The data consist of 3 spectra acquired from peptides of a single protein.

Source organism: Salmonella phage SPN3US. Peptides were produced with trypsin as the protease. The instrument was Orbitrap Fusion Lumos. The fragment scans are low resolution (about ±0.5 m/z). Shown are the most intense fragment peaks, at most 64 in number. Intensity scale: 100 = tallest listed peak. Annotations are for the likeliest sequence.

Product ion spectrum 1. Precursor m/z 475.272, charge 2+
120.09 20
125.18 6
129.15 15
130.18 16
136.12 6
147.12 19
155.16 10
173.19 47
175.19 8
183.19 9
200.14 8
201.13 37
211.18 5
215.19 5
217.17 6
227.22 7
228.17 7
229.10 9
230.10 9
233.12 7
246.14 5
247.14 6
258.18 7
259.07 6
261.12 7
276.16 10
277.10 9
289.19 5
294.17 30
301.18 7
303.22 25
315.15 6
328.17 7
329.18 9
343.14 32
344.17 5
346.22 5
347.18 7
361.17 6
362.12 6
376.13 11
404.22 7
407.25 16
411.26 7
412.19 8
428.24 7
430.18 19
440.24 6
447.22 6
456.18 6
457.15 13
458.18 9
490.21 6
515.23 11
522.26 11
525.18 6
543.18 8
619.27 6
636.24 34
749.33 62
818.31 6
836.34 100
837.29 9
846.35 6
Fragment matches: 120.09: immonium F | 129.15: y1-H2O | 147.12: y1 | 173.19: a2 | 183.19: b2-H2O | 201.13: b2 | 276.16: y2-H2O | 294.17: y2 | 407.25: y3 | 411.26: b4-NH3 | 428.24: b4 | 515.23: a5 | 522.26: y4 | 525.18: b5-H2O | 543.18: b5 | 619.27: y5-NH3 | 636.24: y5 | 749.33: y6 | 836.34: y7 | 837.29: y7 13C
Likeliest peptide: LSLNDLFK [99%]

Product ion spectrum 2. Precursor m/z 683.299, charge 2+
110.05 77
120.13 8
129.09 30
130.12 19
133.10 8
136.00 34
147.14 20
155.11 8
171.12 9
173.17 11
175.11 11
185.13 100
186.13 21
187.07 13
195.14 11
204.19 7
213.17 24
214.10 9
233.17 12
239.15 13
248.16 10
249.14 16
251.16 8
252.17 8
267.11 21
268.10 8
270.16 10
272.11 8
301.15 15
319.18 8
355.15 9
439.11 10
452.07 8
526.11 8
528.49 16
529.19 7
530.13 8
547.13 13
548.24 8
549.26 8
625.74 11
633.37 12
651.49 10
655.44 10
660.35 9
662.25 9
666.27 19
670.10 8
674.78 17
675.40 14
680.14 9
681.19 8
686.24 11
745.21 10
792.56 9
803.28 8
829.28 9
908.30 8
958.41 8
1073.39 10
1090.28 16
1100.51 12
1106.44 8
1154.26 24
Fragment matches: 110.05: immonium H | 133.10: y1 | 136.00: immonium Y | 185.13: a2 | 195.14: b2-H2O | 213.17: b2 | 252.17: b3-H2O | 270.16: b3 | 529.19: y4-H2O | 530.13: y4-NH3 | 547.13: y4 | 660.35: y5
Likeliest peptide: VIGEC[Carbamidomethyl]M[Oxidation]LHYNN [98%]

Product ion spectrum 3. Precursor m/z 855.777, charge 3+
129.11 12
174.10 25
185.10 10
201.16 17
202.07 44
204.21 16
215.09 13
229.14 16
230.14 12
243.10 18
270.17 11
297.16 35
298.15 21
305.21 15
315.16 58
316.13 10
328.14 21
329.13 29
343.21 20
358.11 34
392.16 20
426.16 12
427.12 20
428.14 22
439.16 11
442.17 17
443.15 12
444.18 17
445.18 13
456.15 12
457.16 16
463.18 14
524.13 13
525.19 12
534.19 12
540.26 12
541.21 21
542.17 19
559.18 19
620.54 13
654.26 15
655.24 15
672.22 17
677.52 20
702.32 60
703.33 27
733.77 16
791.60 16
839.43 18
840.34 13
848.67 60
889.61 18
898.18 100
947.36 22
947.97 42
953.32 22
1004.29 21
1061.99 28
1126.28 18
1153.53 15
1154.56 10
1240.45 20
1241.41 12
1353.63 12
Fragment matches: 174.10: a2 | 202.07: b2 | 204.21: y2 | 297.16: b3-H2O | 305.21: y3 | 315.16: b3 | 392.16: y4 | 426.16: b4-H2O | 427.12: b4-NH3 | 444.18: b4 | 463.18: y5 | 534.19: y6 | 541.21: b5-H2O | 559.18: b5 | 654.26: b6-H2O or b12-H2O++ | 672.22: b6 | 677.52: y14++ | 702.32: y8 | 703.33: y8 13C | 733.77: y15++ | 791.60: y16++ | 839.43: y9 | 848.67: y17++ | 898.18: y18++ | 947.97: y19++ | 953.32: y10 | 1004.29: y20++ | 1061.99: y21++ | 1126.28: y22++ | 1153.53: y12 | 1154.56: y12 13C | 1240.45: y13 | 1241.41: y13 13C | 1353.63: y14
Likeliest peptide: NSLEDLVVNDILSSLNHPAAASTGK [99%]

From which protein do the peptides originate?
Virion structural protein (SPN3US_0142, G5DEN5).

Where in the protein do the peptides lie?
LSLNDLFK (72-79), NSLEDLVVNDILSSLNHPAAASTGK (155-179), VIGECMLHYNN (269-279).

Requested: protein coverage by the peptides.
44 of 279 residues; coverage 16%.